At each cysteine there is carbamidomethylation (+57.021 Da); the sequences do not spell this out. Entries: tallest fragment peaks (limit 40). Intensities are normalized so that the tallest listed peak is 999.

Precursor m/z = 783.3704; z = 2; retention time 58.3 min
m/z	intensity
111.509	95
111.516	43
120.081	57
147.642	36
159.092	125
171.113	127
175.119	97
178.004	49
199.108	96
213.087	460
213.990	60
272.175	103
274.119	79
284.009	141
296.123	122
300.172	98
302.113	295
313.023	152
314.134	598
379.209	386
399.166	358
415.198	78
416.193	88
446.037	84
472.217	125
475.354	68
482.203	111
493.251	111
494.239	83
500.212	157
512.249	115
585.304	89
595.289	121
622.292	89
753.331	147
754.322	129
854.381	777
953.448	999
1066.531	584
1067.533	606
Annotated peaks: 120.081 -> immonium F; 159.092 -> immonium W; 171.113 -> a2; 175.119 -> y1; 199.108 -> b2; 213.087 -> int PD; 272.175 -> int WL-28; 274.119 -> int DW-28; 296.123 -> b3-18; 300.172 -> int WL; 302.113 -> int DW; 314.134 -> b3; 379.209 -> y3; 399.166 -> int PDW; 415.198 -> int DWL; 472.217 -> a4; 482.203 -> b4-18; 493.251 -> y4; 500.212 -> b4; 512.249 -> int PDWL; 595.289 -> b5-18; 622.292 -> y5; 753.331 -> y6; 854.381 -> y7; 953.448 -> y8; 1066.531 -> y9; 1067.533 -> y9 M+1
Likeliest peptide: TPDWLVTMENGFR (prob. 0.99)
Modifications: none; Precursor error: -5.2 ppm; Bond coverage: 10 of 12; Precursor neutral mass: 1564.726 Da; Order not fixed by the main ion series: T1-P2, G11-F12

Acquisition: The sample was taken from Homo sapiens. Digestion enzyme: trypsin. Method used for fragmentation: HCD.